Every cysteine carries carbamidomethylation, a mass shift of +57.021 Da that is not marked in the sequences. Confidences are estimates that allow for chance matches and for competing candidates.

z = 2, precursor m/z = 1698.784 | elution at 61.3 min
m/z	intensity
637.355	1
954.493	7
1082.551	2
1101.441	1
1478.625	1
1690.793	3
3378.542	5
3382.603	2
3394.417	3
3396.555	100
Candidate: ENQWDNWQTLYGGIQGFNYQPGYEYVVK, about even
Neutral mass: 3395.553 Da
Fragment annotation: 637.355 y5, 954.493 y8, 1082.551 y9, 1101.441 b8, 1478.625 b11, 3396.555 parent

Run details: The analysed material came from Chryseobacterium nematophagum. Conditions of this sample: material: culture supernatant (secreted proteins); genotype: wild type; time: overnight culture; extract: TCA precipitation. Protein cleavage by trypsin. The peptides were measured on timsTOF HT.